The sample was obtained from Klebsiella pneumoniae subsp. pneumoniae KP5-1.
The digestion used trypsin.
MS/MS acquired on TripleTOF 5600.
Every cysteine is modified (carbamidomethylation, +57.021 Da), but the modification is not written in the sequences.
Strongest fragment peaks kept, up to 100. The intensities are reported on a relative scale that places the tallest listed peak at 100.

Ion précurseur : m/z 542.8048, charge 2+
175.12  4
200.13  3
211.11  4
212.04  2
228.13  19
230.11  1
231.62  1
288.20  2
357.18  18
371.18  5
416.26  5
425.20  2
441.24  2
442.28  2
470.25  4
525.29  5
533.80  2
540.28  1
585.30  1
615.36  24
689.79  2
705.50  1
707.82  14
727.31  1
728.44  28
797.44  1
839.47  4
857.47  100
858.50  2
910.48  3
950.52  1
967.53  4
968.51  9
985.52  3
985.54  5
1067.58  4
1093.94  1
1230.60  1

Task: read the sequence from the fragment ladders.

The precursor appears at m/z 542.8048 with charge 2+; its neutral mass is 1083.595 Da.

Starting from water plus a proton (19.018), the y series reads from the C-terminus:
y1 175.12: +156.10 = R
y2 288.20: +113.08 = L/I
y3 416.26: +128.06 = Q
y5 615.36: +199.10 = a gap consistent with A + Q
y6 728.44: +113.08 = L/I
y7 857.47: +129.03 = E
y8 985.54: +128.07 = Q
Taking the last y ion from MH+ leaves 99.06 = V

In the b series, reading runs from the N-terminus and begins at a proton (1.007):
b2 228.13: +227.12 = a gap consistent with A + R, or L/I + N, or Q + V
b3 357.18: +129.05 = E
b4 470.25: +113.07 = L/I
b ion 910.48: +440.23 = residues left unassigned
MH+ - H2O - last b ion: 156.11 = R

Sequence with mass gaps: VQEL[gap 199.10]QLR. L = Leu or Ile.

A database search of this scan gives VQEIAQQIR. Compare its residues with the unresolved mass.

199.10 Da is AQ, whose residues add up to 199.096.
Its calculated mass is 1083.604 Da, and the precursor gives 1083.595.

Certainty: 99%
Matched peaks: 175.12: y1, 200.13: a2, 211.11: b2-NH3, 228.13: b2, 288.20: y2, 357.18: b3, 416.26: y3, 441.24: internal IAQQ, 470.25: b4, 533.80: parent-H2O++, 615.36: y5, 728.44: y6, 797.44: b7, 839.47: y7-H2O, 857.47: y7, 910.48: b8, 967.53: y8-H2O, 968.51: y8-NH3, 985.54: y8